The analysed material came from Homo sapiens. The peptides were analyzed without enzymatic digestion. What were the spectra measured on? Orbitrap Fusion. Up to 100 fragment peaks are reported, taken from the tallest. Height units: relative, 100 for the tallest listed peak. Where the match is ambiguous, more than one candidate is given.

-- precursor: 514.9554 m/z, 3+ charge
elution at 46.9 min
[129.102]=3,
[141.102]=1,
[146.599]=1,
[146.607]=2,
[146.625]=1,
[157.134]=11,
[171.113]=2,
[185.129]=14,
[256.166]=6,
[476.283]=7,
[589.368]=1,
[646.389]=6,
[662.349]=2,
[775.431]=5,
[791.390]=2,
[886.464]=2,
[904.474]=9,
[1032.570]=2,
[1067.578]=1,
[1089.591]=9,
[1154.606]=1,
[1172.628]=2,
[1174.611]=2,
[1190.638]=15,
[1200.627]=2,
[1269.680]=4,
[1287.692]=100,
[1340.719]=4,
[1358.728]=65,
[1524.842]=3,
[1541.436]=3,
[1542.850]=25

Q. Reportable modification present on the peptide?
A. Negative.

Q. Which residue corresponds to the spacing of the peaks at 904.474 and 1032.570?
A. Between the peaks lies a gap of 128.096, matching lysine (K), for which the residue mass is 128.095.

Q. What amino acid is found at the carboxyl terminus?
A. L/I, that is, leucine or isoleucine.

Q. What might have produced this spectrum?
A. ALAPTGKEEGLSTRL - 0.99

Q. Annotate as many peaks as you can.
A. y12+ at 1287.692; y13+ at 1358.728; prec+ at 1542.850; y11+ at 1190.638; b2+ at 185.129; a2+ at 157.134; y8+ at 904.474; y10+ at 1089.591; y4+ at 476.283; y6+ at 646.389; b3+ at 256.166; y7+ at 775.431; y13-H2O+ at 1340.719; y12-H2O+ at 1269.680; y11-H2O+ at 1172.628; y9+ at 1032.570; y8-H2O+ at 886.464; GL internal at 171.113; b11+ at 1067.578; b12+ at 1154.606; y5+ at 589.368

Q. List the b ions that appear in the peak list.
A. b2, b3, b11 and b12.

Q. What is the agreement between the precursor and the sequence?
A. Calc. m/z 514.9544, error +2.0 ppm.